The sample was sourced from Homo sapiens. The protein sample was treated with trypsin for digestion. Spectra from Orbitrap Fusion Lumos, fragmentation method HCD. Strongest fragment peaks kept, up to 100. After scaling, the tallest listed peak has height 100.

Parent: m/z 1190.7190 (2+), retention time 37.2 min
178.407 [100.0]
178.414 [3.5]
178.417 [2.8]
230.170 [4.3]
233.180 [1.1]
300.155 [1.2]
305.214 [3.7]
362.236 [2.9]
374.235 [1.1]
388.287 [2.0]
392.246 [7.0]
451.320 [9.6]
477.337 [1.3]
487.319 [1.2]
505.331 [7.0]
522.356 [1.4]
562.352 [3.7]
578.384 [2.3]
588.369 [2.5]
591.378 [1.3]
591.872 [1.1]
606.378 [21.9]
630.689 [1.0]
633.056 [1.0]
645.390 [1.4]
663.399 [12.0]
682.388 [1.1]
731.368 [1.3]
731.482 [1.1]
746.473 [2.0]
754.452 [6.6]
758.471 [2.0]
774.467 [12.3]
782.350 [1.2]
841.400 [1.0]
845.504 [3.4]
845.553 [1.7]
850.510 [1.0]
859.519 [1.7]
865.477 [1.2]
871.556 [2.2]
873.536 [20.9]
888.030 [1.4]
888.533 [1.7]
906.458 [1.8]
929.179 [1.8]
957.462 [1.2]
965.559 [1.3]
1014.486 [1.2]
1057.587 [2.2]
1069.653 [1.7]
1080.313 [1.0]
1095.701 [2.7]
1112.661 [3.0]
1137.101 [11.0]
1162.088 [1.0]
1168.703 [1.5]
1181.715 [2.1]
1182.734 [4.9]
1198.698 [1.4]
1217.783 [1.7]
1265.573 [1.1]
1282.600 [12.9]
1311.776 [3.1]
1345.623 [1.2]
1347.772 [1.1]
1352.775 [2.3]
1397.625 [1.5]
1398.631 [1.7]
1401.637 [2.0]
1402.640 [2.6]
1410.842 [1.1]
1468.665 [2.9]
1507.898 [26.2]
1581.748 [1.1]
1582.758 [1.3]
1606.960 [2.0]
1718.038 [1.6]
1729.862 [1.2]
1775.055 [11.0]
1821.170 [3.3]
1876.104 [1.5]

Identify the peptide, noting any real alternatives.
(+304.21)-SLTPAVPVESK(+304.21)PDK(+304.21) (prob. 99%)

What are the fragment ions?
1507.898 -> y8; 606.378 -> b3; 873.536 -> b6; 774.467 -> b5; 663.399 -> y3; 1775.055 -> y11; 451.320 -> y1; 505.331 -> b2; 392.246 -> b1; 754.452 -> y8^2+; 1182.734 -> y5; 305.214 -> intact tag; 845.504 -> int. PVESK(+304.21); 1311.776 -> y6; 1095.701 -> y4; 588.369 -> b3-18; 578.384 -> a3; 1181.715 -> precursor-18^2+; 1606.960 -> y9; 746.473 -> a5; 888.533 -> y11^2+ iso1; 1069.653 -> b8; 859.519 -> b11^2+; 1718.038 -> b11; 1876.104 -> y12; 645.390 -> y3-18; 1198.698 -> b9; 888.030 -> y11^2+; 965.559 -> b13^2+; 477.337 -> a2; 487.319 -> b2-18; 1410.842 -> y7; 850.510 -> b11-18^2+

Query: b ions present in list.
b1, b2, b3, b5, b6, b8, b9, b11 and b13.

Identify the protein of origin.
Calpastatin (CAST, P20810), residues 133 to 146.

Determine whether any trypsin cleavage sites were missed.
Missed cleavages: none.